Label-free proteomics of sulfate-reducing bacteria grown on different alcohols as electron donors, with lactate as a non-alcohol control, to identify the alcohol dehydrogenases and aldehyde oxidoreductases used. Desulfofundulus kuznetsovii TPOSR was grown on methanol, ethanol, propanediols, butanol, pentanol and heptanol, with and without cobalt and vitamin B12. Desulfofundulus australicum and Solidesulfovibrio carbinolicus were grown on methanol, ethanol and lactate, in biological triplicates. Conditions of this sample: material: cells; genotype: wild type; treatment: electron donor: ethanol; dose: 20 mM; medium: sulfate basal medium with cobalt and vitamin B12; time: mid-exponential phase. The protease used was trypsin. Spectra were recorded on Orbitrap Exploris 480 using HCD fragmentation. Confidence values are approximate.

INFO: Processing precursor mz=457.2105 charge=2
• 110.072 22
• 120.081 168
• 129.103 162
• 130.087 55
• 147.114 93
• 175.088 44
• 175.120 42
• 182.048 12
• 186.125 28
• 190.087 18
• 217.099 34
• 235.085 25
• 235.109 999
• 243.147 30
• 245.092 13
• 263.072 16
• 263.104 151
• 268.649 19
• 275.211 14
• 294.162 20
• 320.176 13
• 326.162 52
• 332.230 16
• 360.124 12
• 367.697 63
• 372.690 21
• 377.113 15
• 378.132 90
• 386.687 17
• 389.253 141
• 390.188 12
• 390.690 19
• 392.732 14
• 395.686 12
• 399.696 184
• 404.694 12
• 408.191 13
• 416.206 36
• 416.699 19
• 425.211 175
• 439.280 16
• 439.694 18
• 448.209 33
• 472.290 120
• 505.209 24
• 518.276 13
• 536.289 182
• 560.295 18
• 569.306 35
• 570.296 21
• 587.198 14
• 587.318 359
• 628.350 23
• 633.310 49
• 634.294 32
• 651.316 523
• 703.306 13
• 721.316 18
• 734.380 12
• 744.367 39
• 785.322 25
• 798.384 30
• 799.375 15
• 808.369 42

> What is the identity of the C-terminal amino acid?
K (lysine).

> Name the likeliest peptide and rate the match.
DFDM[+15.9949]GGKK (99%)

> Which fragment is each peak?
m/z 235.11: a2
m/z 651.32: y6
m/z 587.32: y6-CH4SO
m/z 399.70: y7++
m/z 536.29: y5
m/z 425.21: prec-CH4SO++
m/z 120.08: imm F
m/z 129.10: y1-H2O
m/z 263.10: b2
m/z 389.25: y4
m/z 472.29: y5-CH4SO
m/z 147.11: y1
m/z 378.13: b3
m/z 367.70: y7-CH4SO++
m/z 130.09: y1-NH3
m/z 326.16: y6++
m/z 633.31: y6-H2O
m/z 448.21: prec-H2O++
m/z 634.29: y6-NH3
m/z 243.15: internal GGK
m/z 798.38: y7
m/z 186.13: internal GK
m/z 294.16: y6-CH4SO++
m/z 390.69: y7-H2O++
m/z 268.65: y5++
m/z 263.07: internal DM[+15.9949]
m/z 332.23: y3
m/z 377.11: internal DM[+15.9949]GG
m/z 275.21: y2
m/z 703.31: b7-CH4SO
m/z 245.09: b2-H2O
m/z 360.12: b3-H2O

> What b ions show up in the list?
b2 and b3.

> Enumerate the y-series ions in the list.
y1, y2, y3, y4, y5, y6 and y7.

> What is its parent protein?
inorganic diphosphatase (C3Y92_11915, A0A4P6HRG7, Solidesulfovibrio carbinolicus), residues 205 to 212.

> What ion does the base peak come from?
m/z 235.109 is identified as a2, representing the first 2 residues (DF), charge 1+, minus CO.